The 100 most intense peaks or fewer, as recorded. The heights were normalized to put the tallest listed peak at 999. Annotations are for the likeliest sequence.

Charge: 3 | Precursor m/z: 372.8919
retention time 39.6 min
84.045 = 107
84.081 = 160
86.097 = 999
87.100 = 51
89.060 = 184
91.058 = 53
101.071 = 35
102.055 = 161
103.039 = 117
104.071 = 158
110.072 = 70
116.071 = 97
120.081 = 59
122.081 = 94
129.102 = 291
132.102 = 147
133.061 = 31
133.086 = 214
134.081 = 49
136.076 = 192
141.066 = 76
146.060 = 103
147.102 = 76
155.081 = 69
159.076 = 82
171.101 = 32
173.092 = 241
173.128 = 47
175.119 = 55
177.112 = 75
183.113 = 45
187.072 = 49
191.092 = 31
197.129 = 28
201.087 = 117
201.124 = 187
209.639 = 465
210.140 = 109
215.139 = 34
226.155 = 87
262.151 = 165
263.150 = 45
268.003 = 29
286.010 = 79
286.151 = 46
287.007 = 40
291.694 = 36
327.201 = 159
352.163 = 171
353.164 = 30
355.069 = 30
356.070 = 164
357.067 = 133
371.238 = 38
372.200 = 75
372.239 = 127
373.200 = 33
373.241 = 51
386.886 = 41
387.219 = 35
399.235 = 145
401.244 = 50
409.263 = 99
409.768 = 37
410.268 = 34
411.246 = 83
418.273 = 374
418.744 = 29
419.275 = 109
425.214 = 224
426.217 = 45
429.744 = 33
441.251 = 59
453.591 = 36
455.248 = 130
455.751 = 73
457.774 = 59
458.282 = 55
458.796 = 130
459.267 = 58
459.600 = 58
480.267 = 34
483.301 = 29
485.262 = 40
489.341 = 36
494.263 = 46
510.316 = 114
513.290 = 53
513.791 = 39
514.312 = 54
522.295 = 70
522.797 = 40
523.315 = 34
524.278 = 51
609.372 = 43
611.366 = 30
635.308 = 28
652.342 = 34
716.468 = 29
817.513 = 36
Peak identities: 132.102 is y1; 489.341 is y4; 716.468 is y6; 817.513 is y7; 409.263 is y7++; 458.796 is y8++; 523.315 is y9++; 201.087 is b2; 215.139 is y2-H2O; 514.312 is y9-H2O++; 173.092 is a2; 84.045 is imm(E-H2O); 84.081 is imm(K-NH3); 86.097 is imm(L/I); 102.055 is imm(E); 87.100 is imm(L/I) isotope; 409.768 is y7++ isotope; 410.268 is y7++ 2nd isotope
Sequences that fit:
1. AEVTNIKKTL - secure, 99%
Precursor mass error: -1.0 ppm; Share of listed intensity explained: 26%; Cleavages seen: 6 of 9; Protein: COP9 signalosome complex subunit 7b (COPS7B, Q9H9Q2); Residues: 211-220; Taxon: Homo sapiens; Measured neutral mass: 1115.654 Da; Stretches of unproven order: N5-I6, K7-T9
Probable second peptide in the scan: REIPIVHRV/3 at m/z 373.56, with 286.151 is b2; 399.235 is b3; 411.246 is y3; 510.316 is y4; 609.372 is b5

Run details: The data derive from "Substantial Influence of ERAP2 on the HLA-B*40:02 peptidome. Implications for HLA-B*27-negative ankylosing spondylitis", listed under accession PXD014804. The sample analysed here came from Homo sapiens. No protease step here; the peptides were measured undigested. Spectra were acquired by HCD fragmentation; the instrument was Q Exactive.